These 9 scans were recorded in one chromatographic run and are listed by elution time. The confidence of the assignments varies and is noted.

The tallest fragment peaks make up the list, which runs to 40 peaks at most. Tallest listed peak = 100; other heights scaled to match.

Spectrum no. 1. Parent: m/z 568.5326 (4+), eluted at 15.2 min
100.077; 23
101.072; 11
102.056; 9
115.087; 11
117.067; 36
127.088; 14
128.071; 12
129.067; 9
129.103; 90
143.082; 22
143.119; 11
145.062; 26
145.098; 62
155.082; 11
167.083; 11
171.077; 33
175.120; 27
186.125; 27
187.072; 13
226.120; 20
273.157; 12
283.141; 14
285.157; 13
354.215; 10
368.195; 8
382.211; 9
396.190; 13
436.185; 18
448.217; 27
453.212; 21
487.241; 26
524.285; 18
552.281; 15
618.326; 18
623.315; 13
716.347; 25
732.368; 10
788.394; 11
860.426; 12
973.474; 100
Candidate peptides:
1. GSP(+15.99)GP(+15.99)QGVKGESGKP(+15.99)GANGLSGER (0.30)
Ion assignments:
100.077; 23 unassigned
101.072; 11 Q immonium
102.056; 9 E immonium
115.087; 11 unassigned
117.067; 36 a2
127.088; 14 unassigned
128.071; 12 unassigned
129.067; 9 unassigned
129.103; 90 unassigned
143.082; 22 unassigned
143.119; 11 unassigned
145.062; 26 b2
145.098; 62 unassigned
155.082; 11 unassigned
167.083; 11 unassigned
171.077; 33 unassigned
175.120; 27 y1
186.125; 27 unassigned
187.072; 13 unassigned
226.120; 20 unassigned
273.157; 12 internal SGK
283.141; 14 unassigned
285.157; 13 internal QGV
354.215; 10 unassigned
368.195; 8 unassigned
382.211; 9 unassigned
396.190; 13 unassigned
436.185; 18 unassigned
448.217; 27 y4
453.212; 21 unassigned
487.241; 26 y10²⁺
524.285; 18 unassigned
552.281; 15 unassigned
618.326; 18 y6
623.315; 13 y13²⁺
716.347; 25 y15²⁺
732.368; 10 y7
788.394; 11 unassigned
860.426; 12 y9
973.474; 100 y10

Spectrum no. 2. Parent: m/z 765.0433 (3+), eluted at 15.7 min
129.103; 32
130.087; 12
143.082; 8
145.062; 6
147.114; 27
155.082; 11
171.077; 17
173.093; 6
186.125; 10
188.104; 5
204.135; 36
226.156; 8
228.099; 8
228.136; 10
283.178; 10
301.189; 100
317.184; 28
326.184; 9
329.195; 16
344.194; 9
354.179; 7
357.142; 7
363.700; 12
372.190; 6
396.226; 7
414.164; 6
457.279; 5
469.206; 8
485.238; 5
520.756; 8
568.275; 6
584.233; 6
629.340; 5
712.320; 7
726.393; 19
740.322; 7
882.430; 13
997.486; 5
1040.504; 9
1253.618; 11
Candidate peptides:
1. GGLGSP(+15.99)GPKGDKGEP(+15.99)GGP(+15.99)GADGVPGK (0.35)
Ion assignments:
129.103; 32 y1-H2O
130.087; 12 y1-NH3
143.082; 8 internal P(+15.99)G-CO
145.062; 6 internal GS
147.114; 27 y1
155.082; 11 internal GP
171.077; 17 internal P(+15.99)G
173.093; 6 unassigned
186.125; 10 y2-H2O
188.104; 5 unassigned
204.135; 36 y2
226.156; 8 internal PK
228.099; 8 internal P(+15.99)GG
228.136; 10 b3
283.178; 10 y3-H2O
301.189; 100 y3
317.184; 28 unassigned
326.184; 9 unassigned
329.195; 16 unassigned
344.194; 9 a5
354.179; 7 b5-H2O
357.142; 7 internal GEP(+15.99)G
363.700; 12 unassigned
372.190; 6 b5
396.226; 7 internal P(+15.99)GPK
414.164; 6 internal P(+15.99)GADG
457.279; 5 y5
469.206; 8 internal P(+15.99)GGP(+15.99)GA
485.238; 5 b6
520.756; 8 y12²⁺
568.275; 6 internal P(+15.99)GPKGD
584.233; 6 unassigned
629.340; 5 unassigned
712.320; 7 unassigned
726.393; 19 unassigned
740.322; 7 unassigned
882.430; 13 unassigned
997.486; 5 unassigned
1040.504; 9 y12
1253.618; 11 b14

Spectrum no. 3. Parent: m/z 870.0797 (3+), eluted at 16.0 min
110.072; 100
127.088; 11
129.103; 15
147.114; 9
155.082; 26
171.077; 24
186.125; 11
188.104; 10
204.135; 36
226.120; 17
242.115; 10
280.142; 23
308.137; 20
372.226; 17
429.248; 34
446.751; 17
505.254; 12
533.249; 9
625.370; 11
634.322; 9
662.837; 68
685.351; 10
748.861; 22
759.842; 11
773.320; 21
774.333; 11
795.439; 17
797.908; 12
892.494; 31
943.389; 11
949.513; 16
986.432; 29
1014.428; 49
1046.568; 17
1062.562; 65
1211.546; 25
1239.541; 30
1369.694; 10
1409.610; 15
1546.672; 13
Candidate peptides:
1. GDRGENGSP(+15.99)GAPGAP(+15.99)GHP(+15.99)GPP(+15.99)GPVGPAGK (0.70)
Ion assignments:
110.072; 100 H immonium
127.088; 11 internal PG-CO
129.103; 15 y1-H2O
147.114; 9 y1
155.082; 26 internal PG
171.077; 24 internal P(+15.99)G
186.125; 11 y2-H2O
188.104; 10 unassigned
204.135; 36 y2
226.120; 17 internal GAP
242.115; 10 internal P(+15.99)GA
280.142; 23 unassigned
308.137; 20 internal P(+15.99)GH
372.226; 17 y4
429.248; 34 y5
446.751; 17 y10²⁺
505.254; 12 unassigned
533.249; 9 internal PGAP(+15.99)GH
625.370; 11 y7
634.322; 9 unassigned
662.837; 68 unassigned
685.351; 10 y15²⁺
748.861; 22 unassigned
759.842; 11 unassigned
773.320; 21 b8
774.333; 11 unassigned
795.439; 17 y9
797.908; 12 y18²⁺
892.494; 31 y10
943.389; 11 b10
949.513; 16 y11
986.432; 29 a11
1014.428; 49 b11
1046.568; 17 unassigned
1062.562; 65 y12
1211.546; 25 a14
1239.541; 30 b14
1369.694; 10 y15
1409.610; 15 b16
1546.672; 13 b17

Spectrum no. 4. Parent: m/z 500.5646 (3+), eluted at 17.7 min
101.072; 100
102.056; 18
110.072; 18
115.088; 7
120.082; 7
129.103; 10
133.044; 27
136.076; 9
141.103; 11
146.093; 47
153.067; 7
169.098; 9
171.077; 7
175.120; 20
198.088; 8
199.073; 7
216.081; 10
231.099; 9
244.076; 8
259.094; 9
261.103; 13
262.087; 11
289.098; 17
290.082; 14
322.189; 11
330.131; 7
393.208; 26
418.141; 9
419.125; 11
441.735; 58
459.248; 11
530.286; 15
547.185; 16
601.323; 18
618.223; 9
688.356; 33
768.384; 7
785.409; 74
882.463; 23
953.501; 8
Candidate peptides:
1. (+57.02)-AC(+57.02)EEAPPSAAHFR (0.90)
Ion assignments:
101.072; 100 a1
102.056; 18 E immonium
110.072; 18 H immonium
115.088; 7 unassigned
120.082; 7 F immonium
129.103; 10 unassigned
133.044; 27 C(cam) immonium
136.076; 9 unassigned
141.103; 11 internal AP-CO
146.093; 47 unassigned
153.067; 7 unassigned
169.098; 9 internal AP
171.077; 7 unassigned
175.120; 20 y1
198.088; 8 unassigned
199.073; 7 unassigned
216.081; 10 unassigned
231.099; 9 internal EE-CO
244.076; 8 unassigned
259.094; 9 internal EE
261.103; 13 a2
262.087; 11 internal C(+57.02)E-CO
289.098; 17 b2
290.082; 14 internal C(+57.02)E
322.189; 11 y2
330.131; 7 internal EEA
393.208; 26 y7²⁺
418.141; 9 b3
419.125; 11 internal C(+57.02)EE
441.735; 58 y8²⁺
459.248; 11 y3
530.286; 15 y4
547.185; 16 b4
601.323; 18 y5
618.223; 9 b5
688.356; 33 y6
768.384; 7 y7-NH3
785.409; 74 y7
882.463; 23 y8
953.501; 8 y9

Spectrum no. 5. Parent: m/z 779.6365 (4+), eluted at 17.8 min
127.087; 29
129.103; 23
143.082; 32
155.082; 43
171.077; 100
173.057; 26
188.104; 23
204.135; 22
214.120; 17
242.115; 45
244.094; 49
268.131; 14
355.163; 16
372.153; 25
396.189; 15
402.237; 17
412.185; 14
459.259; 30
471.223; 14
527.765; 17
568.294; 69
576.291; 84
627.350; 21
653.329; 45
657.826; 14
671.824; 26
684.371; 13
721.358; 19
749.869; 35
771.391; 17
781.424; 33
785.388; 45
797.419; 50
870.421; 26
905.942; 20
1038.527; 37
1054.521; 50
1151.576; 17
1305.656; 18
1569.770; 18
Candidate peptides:
1. DGAAGVKGDRGETGAVGAP(+15.99)GAPGPP(+15.99)GSP(+15.99)GPAGPTGK (0.70)
Ion assignments:
127.087; 29 internal PG-CO
129.103; 23 y1-H2O
143.082; 32 internal AA
155.082; 43 internal PG
171.077; 100 internal P(+15.99)G
173.057; 26 b2
188.104; 23 unassigned
204.135; 22 y2
214.120; 17 unassigned
242.115; 45 internal GAP(+15.99)
244.094; 49 b3
268.131; 14 internal GPP(+15.99)
355.163; 16 internal PP(+15.99)GS
372.153; 25 b5
396.189; 15 internal P(+15.99)GAPG
402.237; 17 y4
412.185; 14 unassigned
459.259; 30 y5
471.223; 14 b6
527.765; 17 y12²⁺
568.294; 69 unassigned
576.291; 84 y13²⁺
627.350; 21 y7
653.329; 45 y15²⁺
657.826; 14 unassigned
671.824; 26 b15²⁺
684.371; 13 y8
721.358; 19 b16²⁺
749.869; 35 b17²⁺
771.391; 17 unassigned
781.424; 33 unassigned
785.388; 45 b18²⁺
797.419; 50 y9
870.421; 26 b20²⁺
905.942; 20 b21²⁺
1038.527; 37 unassigned
1054.521; 50 y12
1151.576; 17 y13
1305.656; 18 y15
1569.770; 18 b18

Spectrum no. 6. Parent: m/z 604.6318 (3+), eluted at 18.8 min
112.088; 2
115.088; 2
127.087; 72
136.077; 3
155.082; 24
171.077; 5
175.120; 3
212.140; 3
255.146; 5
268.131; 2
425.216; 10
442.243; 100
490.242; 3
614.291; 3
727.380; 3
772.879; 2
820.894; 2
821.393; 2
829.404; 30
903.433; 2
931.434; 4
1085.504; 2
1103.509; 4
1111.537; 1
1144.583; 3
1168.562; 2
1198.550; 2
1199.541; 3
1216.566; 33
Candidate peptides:
1. GPP(+15.99)GYRGPTGELGDP(+15.99)GPR (0.40)
Ion assignments:
112.088; 2 R-NH3 immonium
115.088; 2 unassigned
127.087; 72 a2
136.077; 3 Y immonium
155.082; 24 b2
171.077; 5 internal P(+15.99)G
175.120; 3 y1
212.140; 3 unassigned
255.146; 5 y2-NH3
268.131; 2 b3
425.216; 10 y4-NH3
442.243; 100 y4
490.242; 3 internal P(+15.99)GYR
614.291; 3 y6
727.380; 3 y7
772.879; 2 y15²⁺
820.894; 2 y16-NH3²⁺
821.393; 2 y16-NH3²⁺+i
829.404; 30 y16²⁺
903.433; 2 unassigned
931.434; 4 unassigned
1085.504; 2 b11
1103.509; 4 unassigned
1111.537; 1 y11
1144.583; 3 unassigned
1168.562; 2 y12
1198.550; 2 unassigned
1199.541; 3 unassigned
1216.566; 33 unassigned

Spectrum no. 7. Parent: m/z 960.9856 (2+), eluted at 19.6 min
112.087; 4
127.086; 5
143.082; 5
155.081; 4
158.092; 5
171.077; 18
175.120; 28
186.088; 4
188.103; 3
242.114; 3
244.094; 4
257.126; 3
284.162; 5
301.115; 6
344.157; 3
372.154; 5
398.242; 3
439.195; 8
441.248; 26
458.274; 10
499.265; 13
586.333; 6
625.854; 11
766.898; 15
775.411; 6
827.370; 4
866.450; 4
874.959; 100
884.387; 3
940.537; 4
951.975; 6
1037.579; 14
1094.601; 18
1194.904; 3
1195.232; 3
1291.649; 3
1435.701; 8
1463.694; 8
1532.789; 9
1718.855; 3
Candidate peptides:
1. GDAGAP(+15.99)GERGPP(+15.99)GLAGAP(+15.99)GLR (0.70)
Ion assignments:
112.087; 4 R-NH3 immonium
127.086; 5 internal GP-CO
143.082; 5 internal P(+15.99)G-CO
155.081; 4 internal GP
158.092; 5 y1-NH3
171.077; 18 internal P(+15.99)G
175.120; 28 y1
186.088; 4 unassigned
188.103; 3 unassigned
242.114; 3 internal GAP(+15.99)
244.094; 4 b3
257.126; 3 unassigned
284.162; 5 internal P(+15.99)GL
301.115; 6 b4
344.157; 3 a5
372.154; 5 b5
398.242; 3 unassigned
439.195; 8 unassigned
441.248; 26 y4-NH3
458.274; 10 y4
499.265; 13 unassigned
586.333; 6 y6
625.854; 11 y13²⁺
766.898; 15 y16-NH3²⁺
775.411; 6 y16²⁺
827.370; 4 b9
866.450; 4 y19-NH3²⁺
874.959; 100 y19²⁺
884.387; 3 b10
940.537; 4 unassigned
951.975; 6 parent-H2O²⁺
1037.579; 14 y11
1094.601; 18 y12
1194.904; 3 unassigned
1195.232; 3 unassigned
1291.649; 3 unassigned
1435.701; 8 a17
1463.694; 8 b17
1532.789; 9 y16-NH3
1718.855; 3 unassigned

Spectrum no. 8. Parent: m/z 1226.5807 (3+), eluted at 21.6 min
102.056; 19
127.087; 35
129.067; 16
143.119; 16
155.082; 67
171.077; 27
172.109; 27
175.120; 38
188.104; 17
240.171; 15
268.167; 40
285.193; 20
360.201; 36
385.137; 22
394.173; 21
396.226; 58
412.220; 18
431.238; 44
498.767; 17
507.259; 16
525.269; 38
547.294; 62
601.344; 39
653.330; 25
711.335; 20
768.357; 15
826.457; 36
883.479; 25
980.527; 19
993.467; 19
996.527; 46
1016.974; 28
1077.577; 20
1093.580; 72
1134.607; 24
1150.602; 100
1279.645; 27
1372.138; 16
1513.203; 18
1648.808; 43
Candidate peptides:
1. AGEPGLQGPAGPP(+15.99)GEKGEPGDDGPSGAEGPP(+15.99)GPQGLAGQR (0.35)
Ion assignments:
102.056; 19 E immonium
127.087; 35 internal PG-CO
129.067; 16 b2
143.119; 16 unassigned
155.082; 67 internal PG
171.077; 27 internal P(+15.99)G
172.109; 27 unassigned
175.120; 38 y1
188.104; 17 unassigned
240.171; 15 unassigned
268.167; 40 internal PGL
285.193; 20 unassigned
360.201; 36 y3
385.137; 22 internal PGDD
394.173; 21 b5-H2O
396.226; 58 internal PGLQ
412.220; 18 internal KGEP
431.238; 44 y4
498.767; 17 y10²⁺
507.259; 16 b6-H2O
525.269; 38 b6
547.294; 62 y11²⁺
601.344; 39 y6
653.330; 25 b7
711.335; 20 unassigned
768.357; 15 unassigned
826.457; 36 y8
883.479; 25 y9
980.527; 19 unassigned
993.467; 19 unassigned
996.527; 46 y10
1016.974; 28 y22²⁺
1077.577; 20 unassigned
1093.580; 72 y11
1134.607; 24 unassigned
1150.602; 100 y12
1279.645; 27 y13
1372.138; 16 y29²⁺
1513.203; 18 y33²⁺
1648.808; 43 y18

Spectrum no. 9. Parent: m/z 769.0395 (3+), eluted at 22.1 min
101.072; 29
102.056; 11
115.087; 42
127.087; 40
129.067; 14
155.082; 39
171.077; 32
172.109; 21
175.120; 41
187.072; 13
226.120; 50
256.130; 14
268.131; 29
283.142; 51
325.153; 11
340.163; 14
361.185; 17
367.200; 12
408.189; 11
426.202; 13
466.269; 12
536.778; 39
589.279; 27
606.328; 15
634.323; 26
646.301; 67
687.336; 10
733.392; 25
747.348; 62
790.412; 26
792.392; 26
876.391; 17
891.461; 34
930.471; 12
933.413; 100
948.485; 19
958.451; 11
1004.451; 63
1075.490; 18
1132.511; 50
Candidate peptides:
1. TGPP(+15.99)GPP(+15.99)GVVGPQGAAGETGPMGER (0.65)
Ion assignments:
101.072; 29 Q immonium
102.056; 11 E immonium
115.087; 42 unassigned
127.087; 40 internal GP-CO
129.067; 14 internal GA
155.082; 39 internal GP
171.077; 32 internal P(+15.99)G
172.109; 21 unassigned
175.120; 41 y1
187.072; 13 internal GE
226.120; 50 internal PQ
256.130; 14 b3
268.131; 29 internal GPP(+15.99)
283.142; 51 internal GPQ
325.153; 11 internal GPP(+15.99)G
340.163; 14 internal GPQG
361.185; 17 y3
367.200; 12 internal PP(+15.99)GV
408.189; 11 b5-H2O
426.202; 13 b5
466.269; 12 internal PP(+15.99)GVV
536.778; 39 unassigned
589.279; 27 y5
606.328; 15 unassigned
634.323; 26 unassigned
646.301; 67 y6
687.336; 10 unassigned
733.392; 25 unassigned
747.348; 62 y7
790.412; 26 unassigned
792.392; 26 b9
876.391; 17 y8
891.461; 34 b10
930.471; 12 b11-H2O
933.413; 100 y9
948.485; 19 b11
958.451; 11 unassigned
1004.451; 63 y10
1075.490; 18 y11
1132.511; 50 y12

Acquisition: Sample: Homo sapiens. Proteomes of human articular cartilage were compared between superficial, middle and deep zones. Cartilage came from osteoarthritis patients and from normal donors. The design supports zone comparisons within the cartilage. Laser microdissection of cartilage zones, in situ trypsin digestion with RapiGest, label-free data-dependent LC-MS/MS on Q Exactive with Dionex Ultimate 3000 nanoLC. Recorded for this sample: material: articular cartilage; extract: superficial zone. Proteins were cut into peptides with trypsin. Instrument = Q Exactive.